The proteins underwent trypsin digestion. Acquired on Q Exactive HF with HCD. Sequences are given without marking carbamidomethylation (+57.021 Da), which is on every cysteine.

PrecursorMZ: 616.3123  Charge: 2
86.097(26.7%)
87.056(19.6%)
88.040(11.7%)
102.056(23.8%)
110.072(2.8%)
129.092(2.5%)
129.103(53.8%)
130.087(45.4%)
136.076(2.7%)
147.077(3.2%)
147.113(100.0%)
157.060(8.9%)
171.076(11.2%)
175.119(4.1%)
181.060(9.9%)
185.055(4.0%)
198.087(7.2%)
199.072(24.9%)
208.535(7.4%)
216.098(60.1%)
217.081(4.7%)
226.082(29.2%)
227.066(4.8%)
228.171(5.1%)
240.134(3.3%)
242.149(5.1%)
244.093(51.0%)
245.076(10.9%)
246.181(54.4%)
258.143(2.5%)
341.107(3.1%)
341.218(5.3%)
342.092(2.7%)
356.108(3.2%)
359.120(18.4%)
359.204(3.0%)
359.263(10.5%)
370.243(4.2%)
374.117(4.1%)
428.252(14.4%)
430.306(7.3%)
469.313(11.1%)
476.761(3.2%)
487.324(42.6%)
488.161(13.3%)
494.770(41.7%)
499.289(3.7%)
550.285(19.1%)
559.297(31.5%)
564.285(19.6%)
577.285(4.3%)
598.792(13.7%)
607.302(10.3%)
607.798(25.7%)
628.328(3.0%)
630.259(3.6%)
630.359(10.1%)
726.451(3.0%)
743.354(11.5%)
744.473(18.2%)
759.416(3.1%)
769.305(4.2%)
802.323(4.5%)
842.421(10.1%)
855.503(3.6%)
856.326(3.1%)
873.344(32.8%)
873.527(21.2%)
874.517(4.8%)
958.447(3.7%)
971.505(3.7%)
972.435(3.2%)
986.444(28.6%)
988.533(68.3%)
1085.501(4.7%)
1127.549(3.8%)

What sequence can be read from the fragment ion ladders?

The neutral mass calculated from the precursor m/z 616.3123 and charge 2+ is 1230.610 Da.

y series (read from the C-terminus; start 19.018, water plus a proton):
y1 147.113: +128.095 = K
y2 246.181: +99.068 = V
y3 359.263: +113.082 = L/I
y4 430.306: +71.043 = A
y5 487.324: +57.018 = G
y7 744.473: +257.149 = a gap (could be E + K, or R + T, in either order)
y9 988.533: +244.060 = a gap (could be D + E, in either order)
From the final y ion to the whole peptide (MH+): 243.08 = a gap (could be D + Q, or E + N, or G + W, in either order)

We read the b series from the N-terminus, starting from a proton (1.007):
b2 244.093: +243.086 = a gap (could be D + Q, or E + N, or G + W, in either order)
b3 359.120: +115.027 = D
b4 488.161: +129.041 = E
b(n) 802.323: +314.162 = a gap (could be K + W, in either order)
b(n) 986.444: +184.121 = a gap (could be A + L/I, in either order)
b(n) 1085.501: +99.057 = V
Remaining mass between the last b ion and MH+ - H2O: 128.11 = K

These singly charged ions give only part of the sequence: [243.086 Da]DE[257.149 Da]GALVK. Mass does not tell L from I, so L stands for either.

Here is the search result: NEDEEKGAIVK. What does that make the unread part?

243.086: NE, 243.086 by calculation
257.149: EK, 257.138 by calculation
Peptide mass: 1230.609 Da (calculated).

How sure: confident, 99%
Ion assignments: 86.097 imm(L/I); 87.056 a1; 88.040 imm(D); 102.056 imm(E); 129.103 y1-H2O; 130.087 y1-NH3; 147.113 y1; 216.098 a2; 217.081 internal ED-CO; 226.082 b2-H2O; 227.066 b2-NH3; 228.171 y2-H2O; 240.134 internal EK-H2O; 242.149 internal GAI; 244.093 b2; 245.076 internal ED; 246.181 y2; 258.143 internal EK; 341.107 b3-H2O; 341.218 internal GAIV; 342.092 b3-NH3; 356.108 internal EDE-H2O; 359.120 b3; 359.263 y3; 370.243 internal KGAI; 374.117 internal EDE; 428.252 y8-H2O++; 430.306 y4; 487.324 y5; 488.161 b4; 494.770 y9++; 550.285 y10-H2O++; 559.297 y10++; 607.302 p-H2O++; 607.798 p-NH3++; 726.451 y7-H2O; 744.473 y7; 802.323 b7; 855.503 y8-H2O; 856.326 b8-NH3; 958.447 a9; 971.505 y9-NH3; 986.444 b9; 988.533 y9; 1085.501 b10